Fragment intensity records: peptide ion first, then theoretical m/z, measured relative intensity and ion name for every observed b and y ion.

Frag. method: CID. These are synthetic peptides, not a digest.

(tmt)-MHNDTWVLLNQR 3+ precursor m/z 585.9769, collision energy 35
1) 557.271	100 = b7^2+
2) 643.389	97 = y5
3) 507.737	63 = b6^2+
4) 530.305	61 = y4
5) 613.813	54 = b8^2+
6) 742.457	52 = y6
7) 417.220	43 = y3
8) 414.697	36 = b5^2+
9) 364.173	27 = b4^2+
10) 828.387	15 = b5
11) 928.536	14 = y7
12) 670.355	13 = b9^2+
13) 727.339	13 = b4
14) 464.772	7 = y7^2+
15) 1029.584	6 = y8
16) 306.660	5 = b3^2+
17) 303.178	4 = y2
18) 1014.466	4 = b6
19) 371.732	3 = y6^2+
20) 791.406	3 = b11^2+
21) 175.119	2 = y1
22) 322.198	2 = y5^2+
23) 361.211	2 = b1
24) 515.296	2 = y8^2+
25) 572.809	2 = y9^2+
26) 1113.535	2 = b7
27) 612.313	1 = b3

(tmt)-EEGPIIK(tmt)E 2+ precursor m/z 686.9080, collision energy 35
1) 613.381	100 = b7^2+
2) 885.561	94 = y6
3) 488.255	69 = b2
4) 505.318	40 = y2
5) 1014.603	38 = y7
6) 828.539	35 = y5
7) 868.498	34 = b6
8) 359.213	33 = b1
9) 755.414	30 = b5
10) 618.402	29 = y3
11) 545.277	26 = b3
12) 642.330	7 = b4
13) 731.486	3 = y4

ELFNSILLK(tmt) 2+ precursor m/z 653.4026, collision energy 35
1) 243.134	100 = b2
2) 376.276	98 = y1
3) 602.444	95 = y3
4) 489.360	77 = y2
5) 1063.671	65 = y7
6) 930.529	25 = b8
7) 715.528	22 = y4
8) 532.339	20 = y7^2+
9) 591.277	20 = b5
10) 704.361	20 = b6
11) 817.445	18 = b7
12) 802.560	12 = y5
13) 504.245	10 = b4
14) 588.881	8 = y8^2+
15) 916.603	8 = y6
16) 1176.755	2 = y8